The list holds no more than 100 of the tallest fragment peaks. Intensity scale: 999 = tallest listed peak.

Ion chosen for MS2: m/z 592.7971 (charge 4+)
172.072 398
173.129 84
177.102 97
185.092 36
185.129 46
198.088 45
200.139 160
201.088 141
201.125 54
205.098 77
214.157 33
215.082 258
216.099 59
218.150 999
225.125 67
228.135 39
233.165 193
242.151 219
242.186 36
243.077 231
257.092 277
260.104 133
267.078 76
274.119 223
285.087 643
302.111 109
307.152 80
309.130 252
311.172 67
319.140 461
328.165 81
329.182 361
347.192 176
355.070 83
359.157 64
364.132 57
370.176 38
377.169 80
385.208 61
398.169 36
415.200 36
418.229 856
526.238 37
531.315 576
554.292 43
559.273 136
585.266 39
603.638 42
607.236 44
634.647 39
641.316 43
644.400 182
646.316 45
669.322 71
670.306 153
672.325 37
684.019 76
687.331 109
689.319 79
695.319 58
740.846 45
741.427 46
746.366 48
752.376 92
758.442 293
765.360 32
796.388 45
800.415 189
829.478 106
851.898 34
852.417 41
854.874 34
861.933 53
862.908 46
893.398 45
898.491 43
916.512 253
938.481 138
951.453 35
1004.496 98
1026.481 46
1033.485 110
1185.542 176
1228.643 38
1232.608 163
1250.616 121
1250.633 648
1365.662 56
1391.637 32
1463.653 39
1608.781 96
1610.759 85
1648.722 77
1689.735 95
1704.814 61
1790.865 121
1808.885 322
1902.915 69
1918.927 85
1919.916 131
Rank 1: NGFIQSLKDDPSQSANLLAEAK with a sodium ion in place of a proton (+21.982 Da) (unlocalised) (probable)
Peak assignments: b2+ at 172.072, int(GF-CO) at 177.102, int(PS) at 185.092, int(LA) at 185.129, int(QS-H2O) at 198.088, y2-H2O+ at 200.139, int(AE) at 201.088, y2-NH3+ at 201.125, int(GF) at 205.098, int(QS) at 216.099, y2+ at 218.150, int(NL) at 228.135, int(IQ) at 242.151, int(LK) at 242.186, b3-NH3+ at 302.111, b3+ at 319.140, y3-H2O+ at 329.182, y3+ at 347.192, int(LAEA) at 385.208, b4-NH3+ at 415.200, y4+ at 418.229, y5+ at 531.315, int(PSQSAN) at 585.266, y17+++ at 603.638, y6+ at 644.400, y19+++ at 684.019, y14++ at 740.846, y7+ at 758.442, y15-NH3++ at 796.388, y8+ at 829.478, y9-H2O+ at 898.491, y9+ at 916.512, y12+ at 1228.643, y13+ at 1365.662, y14-NH3+ at 1463.653, y15+ at 1608.781, b15+ at 1610.759, y17+ at 1808.885, y18-NH3+ at 1919.916

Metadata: This sample is of Saccharomyces cerevisiae origin. Recorded for this sample: material: cell lysate; extract: GFP-Trap immunoprecipitate. The digestion used trypsin. For these measurements the instrument was Q Exactive HF. Peaks come from MaxQuant's processed lists, in which most multiply charged fragments are given as 1+.